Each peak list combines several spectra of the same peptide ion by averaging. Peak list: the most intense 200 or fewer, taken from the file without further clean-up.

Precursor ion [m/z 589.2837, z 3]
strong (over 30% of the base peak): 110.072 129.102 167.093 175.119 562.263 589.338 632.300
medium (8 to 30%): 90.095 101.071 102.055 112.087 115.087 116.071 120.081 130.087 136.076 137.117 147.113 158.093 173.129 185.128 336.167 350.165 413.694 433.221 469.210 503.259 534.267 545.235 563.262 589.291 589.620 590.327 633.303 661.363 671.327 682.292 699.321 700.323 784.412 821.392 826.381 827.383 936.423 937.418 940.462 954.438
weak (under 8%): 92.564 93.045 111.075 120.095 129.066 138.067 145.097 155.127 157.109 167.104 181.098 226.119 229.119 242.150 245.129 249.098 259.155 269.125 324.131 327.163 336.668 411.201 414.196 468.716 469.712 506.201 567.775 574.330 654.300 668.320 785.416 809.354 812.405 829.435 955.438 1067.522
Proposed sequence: RFEEHLQH[Carbamidomethyl]EAQER
Confidence: 0.99
Formula: C74H112N26O25 | Intensity explained: 62% | Protein: Universal stress protein UP12 (uspG, P39177) | Protein's organism: Escherichia coli
Annotation:
101.071	immonium Q
102.055	immonium E
110.072	immonium H
111.075	immonium H iso1
112.087	immonium R-17
120.081	immonium F
157.109	y1-18
158.093	y1-17
175.119	y1
242.150	LQ internal
324.131	H[Carbamidomethyl]E internal
350.165	b5^2
413.694	y6^2
414.196	y6^2 iso1
433.221	b3
468.716	y7-18^2
469.210	y7-17^2
469.712	y7-17^2 iso1
503.259	y4
534.267	y8^2
545.235	b4-17
562.263	b4
563.262	b4 iso1
567.775	b8^2
589.291	p^3
589.620	p^3 iso1
632.300	y5
633.303	y5 iso1
671.327	a5
682.292	b5-17
699.321	b5
700.323	b5 iso1
784.412	a6
785.416	a6 iso1
809.354	y6-17
812.405	b6
826.381	y6
827.383	y6 iso1
936.423	y7-18
937.418	y7-17
940.462	b7
954.438	y7
955.438	y7 iso1
1067.522	y8

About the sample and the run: The sample was obtained from Escherichia coli. The fragments were produced by HCD.